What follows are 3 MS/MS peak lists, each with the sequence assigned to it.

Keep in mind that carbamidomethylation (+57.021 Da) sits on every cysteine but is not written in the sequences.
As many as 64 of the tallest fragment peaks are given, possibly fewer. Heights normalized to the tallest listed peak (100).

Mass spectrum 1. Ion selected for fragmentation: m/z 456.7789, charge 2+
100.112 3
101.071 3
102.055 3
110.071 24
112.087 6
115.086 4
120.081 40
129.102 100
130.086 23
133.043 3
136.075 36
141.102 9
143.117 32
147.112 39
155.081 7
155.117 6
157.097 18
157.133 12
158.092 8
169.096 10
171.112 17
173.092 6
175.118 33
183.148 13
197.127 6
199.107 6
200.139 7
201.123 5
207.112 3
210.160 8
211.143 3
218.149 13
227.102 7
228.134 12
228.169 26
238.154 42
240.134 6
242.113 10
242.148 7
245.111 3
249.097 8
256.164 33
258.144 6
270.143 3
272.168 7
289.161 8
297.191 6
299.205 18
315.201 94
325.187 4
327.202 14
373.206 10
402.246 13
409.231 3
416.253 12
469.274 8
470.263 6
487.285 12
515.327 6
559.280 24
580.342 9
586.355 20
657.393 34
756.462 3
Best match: [+27.9949]-KVAVATPAK
Match confidence: probable, 90%
Other possibilities: none close
Peaks accounted for:
mz,ion
147.112,y1
218.149,y2
315.201,y3
416.253,y4
487.285,y5
586.355,y6
657.393,y7
756.462,y8
157.097,b1
256.164,b2
327.202,b3
130.086,y1-NH3
200.139,y2-H2O
201.123,y2-NH3
297.191,y3-H2O
469.274,y5-H2O
470.263,y5-NH3
238.154,b2-H2O
580.342,b6-H2O
129.102,a1
228.169,a2
299.205,a3
141.102,int. PA-CO
143.117,int. VA-CO
155.081,int. AT-H2O
169.096,int. PA
171.112,int. VA
173.092,int. AT
199.107,int. TP
242.148,int. AVA
270.143,int. ATP

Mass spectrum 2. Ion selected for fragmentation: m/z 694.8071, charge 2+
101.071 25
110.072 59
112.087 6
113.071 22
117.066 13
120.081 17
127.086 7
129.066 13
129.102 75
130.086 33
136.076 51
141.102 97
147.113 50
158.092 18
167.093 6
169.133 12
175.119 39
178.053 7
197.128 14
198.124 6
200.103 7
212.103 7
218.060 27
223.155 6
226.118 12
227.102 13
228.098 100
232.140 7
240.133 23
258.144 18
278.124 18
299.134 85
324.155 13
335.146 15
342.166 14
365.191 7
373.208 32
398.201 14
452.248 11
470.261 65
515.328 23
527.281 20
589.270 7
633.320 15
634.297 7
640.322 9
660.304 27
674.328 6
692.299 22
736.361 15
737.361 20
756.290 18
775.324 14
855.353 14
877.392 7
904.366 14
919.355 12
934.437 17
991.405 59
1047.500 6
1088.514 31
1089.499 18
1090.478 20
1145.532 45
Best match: [+27.9949]-AQAVSEDAGGNEGR
Match confidence: probable, 90%
Other possibilities: none close
Peaks accounted for:
mz,ion
175.119,y1
232.140,y2
589.270,y6
660.304,y7
775.324,y8
904.366,y9
991.405,y10
1090.478,y11
228.098,b2
299.134,b3
398.201,b4
158.092,y1-NH3
200.103,a2
240.133,int. AVS-H2O
258.144,int. AVS
101.071,immonium Q
112.087,immonium R-NH3

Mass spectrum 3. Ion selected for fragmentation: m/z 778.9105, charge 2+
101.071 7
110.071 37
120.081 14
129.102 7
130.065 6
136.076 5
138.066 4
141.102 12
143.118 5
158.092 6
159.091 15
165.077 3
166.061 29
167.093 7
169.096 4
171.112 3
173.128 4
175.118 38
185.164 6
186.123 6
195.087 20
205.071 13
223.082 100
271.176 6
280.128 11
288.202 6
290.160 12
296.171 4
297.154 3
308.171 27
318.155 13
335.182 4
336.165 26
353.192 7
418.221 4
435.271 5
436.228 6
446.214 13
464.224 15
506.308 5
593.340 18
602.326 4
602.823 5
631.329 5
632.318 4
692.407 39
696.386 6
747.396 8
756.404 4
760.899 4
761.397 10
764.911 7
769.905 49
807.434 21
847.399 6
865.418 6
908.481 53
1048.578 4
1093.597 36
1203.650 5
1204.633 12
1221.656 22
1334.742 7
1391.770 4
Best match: N[+0.9840]HGLQKADVSAFLR
Match confidence: probable, 85%
Other possibilities: none close
Peaks accounted for:
mz,ion
175.118,y1
288.202,y2
435.271,y3
506.308,y4
593.340,y5
692.407,y6
807.434,y7
865.418,b8
158.092,y1-NH3
271.176,y2-NH3
847.399,b8-H2O
769.905,parent-H2O++
308.171,int. HGL
436.228,int. HGLQ
101.071,immonium Q
110.071,immonium H
120.081,immonium F

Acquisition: The peptides result from digestion with trypsin. Run on Q Exactive HF, fragmented with HCD.